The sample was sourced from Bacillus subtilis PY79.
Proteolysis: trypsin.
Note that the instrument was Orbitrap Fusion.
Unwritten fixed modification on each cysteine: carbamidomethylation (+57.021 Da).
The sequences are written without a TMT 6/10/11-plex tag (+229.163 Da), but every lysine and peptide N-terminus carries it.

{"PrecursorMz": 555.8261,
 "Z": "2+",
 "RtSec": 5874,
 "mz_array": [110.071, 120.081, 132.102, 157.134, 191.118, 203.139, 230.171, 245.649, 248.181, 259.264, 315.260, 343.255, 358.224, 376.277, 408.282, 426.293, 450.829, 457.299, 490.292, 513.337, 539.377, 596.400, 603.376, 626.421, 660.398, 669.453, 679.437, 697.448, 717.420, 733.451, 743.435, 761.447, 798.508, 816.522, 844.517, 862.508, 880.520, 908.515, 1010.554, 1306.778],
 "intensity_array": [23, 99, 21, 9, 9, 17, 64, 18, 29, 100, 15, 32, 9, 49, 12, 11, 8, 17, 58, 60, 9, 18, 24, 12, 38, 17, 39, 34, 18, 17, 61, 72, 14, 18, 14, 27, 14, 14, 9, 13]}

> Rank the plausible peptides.
IM(+15.99)LGTFAL
Estimated probability: 0.99
Not ruled out: none

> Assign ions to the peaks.
120.081 imm. F; 132.102 y1; 203.139 y2; 230.171 whole tag; 315.260 a1; 343.255 b1; 426.293 b2-CH4SO; 490.292 b2; 539.377 b3-CH4SO; 596.400 b4-CH4SO; 603.376 b3; 660.398 b4; 697.448 b5-CH4SO; 733.451 a5; 743.435 b5-H2O; 761.447 b5; 844.517 b6-CH4SO; 880.520 a6; 908.515 b6

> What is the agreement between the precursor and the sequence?
Taking 555.8252 as the calculated m/z, the error equals +1.7 ppm.